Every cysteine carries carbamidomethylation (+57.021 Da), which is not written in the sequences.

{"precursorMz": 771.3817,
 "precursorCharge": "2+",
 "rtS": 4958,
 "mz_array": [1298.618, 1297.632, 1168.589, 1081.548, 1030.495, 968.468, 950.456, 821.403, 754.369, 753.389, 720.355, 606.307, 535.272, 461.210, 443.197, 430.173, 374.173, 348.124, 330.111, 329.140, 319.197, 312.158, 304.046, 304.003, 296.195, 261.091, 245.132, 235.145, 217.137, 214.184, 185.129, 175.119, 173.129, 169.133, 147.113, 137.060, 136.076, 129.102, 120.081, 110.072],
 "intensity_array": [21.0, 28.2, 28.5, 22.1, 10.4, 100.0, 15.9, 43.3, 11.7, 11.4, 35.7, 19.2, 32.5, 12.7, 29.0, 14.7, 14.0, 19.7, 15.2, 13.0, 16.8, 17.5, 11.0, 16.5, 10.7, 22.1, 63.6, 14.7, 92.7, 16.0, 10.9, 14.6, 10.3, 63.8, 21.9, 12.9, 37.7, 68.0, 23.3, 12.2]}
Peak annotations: 120.081 [imm(F)] | 129.102 [y1-H2O] | 147.113 [y1] | 217.137 [a2] | 245.132 [b2] | 261.091 [internal ME] | 319.197 [y3] | 330.111 [internal MES-H2O] | 348.124 [internal MES] | 374.173 [b3] | 443.197 [b4-H2O] | 461.210 [b4] | 535.272 [y5] | 606.307 [y6] | 720.355 [y7] | 821.403 [y8] | 950.456 [y9-H2O] | 968.468 [y9] | 1081.548 [y10] | 1168.589 [y11] | 1297.632 [y12]
Match: IMESIFTNASETAK - secure
Mods: none
Chemical formula: C66H108N16O24S
Matched intensity: 69%
Backbone bonds with an ion: 10 of 13
Source protein: Glutamate dehydrogenase (gdhA, A0AAI8MPV1)
Position in protein: 407-420
Precursor neutral mass: 1540.749 Da

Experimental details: Derived from Helicobacter cinaedi CCUG 18818 = ATCC BAA-847. The sample: strain: ATCC BAA-847. Protease for the digest: trypsin. Mass spectrometer: Q Exactive HF.